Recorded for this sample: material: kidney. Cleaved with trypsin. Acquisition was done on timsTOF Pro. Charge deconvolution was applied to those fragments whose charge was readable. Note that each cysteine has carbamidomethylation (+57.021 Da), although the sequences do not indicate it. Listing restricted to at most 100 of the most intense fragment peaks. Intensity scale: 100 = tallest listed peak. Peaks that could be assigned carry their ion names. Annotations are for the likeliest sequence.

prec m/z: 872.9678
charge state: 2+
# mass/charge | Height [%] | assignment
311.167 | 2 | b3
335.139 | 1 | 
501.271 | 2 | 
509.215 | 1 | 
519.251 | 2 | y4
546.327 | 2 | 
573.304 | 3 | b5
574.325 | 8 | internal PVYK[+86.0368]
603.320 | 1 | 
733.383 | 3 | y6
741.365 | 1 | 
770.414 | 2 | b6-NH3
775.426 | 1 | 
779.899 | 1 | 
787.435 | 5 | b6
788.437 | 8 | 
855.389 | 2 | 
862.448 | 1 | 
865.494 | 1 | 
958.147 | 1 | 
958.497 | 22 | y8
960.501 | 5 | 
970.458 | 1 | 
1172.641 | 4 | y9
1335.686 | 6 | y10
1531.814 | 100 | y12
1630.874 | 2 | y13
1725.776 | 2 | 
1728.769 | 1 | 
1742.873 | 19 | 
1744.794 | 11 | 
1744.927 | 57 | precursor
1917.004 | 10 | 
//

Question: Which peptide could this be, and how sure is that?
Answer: NVPVYK[+86.0368]PQTLDTQR
Reliability: 0.90

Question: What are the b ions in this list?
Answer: b3, b5 and b6.

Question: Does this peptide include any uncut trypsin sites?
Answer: None.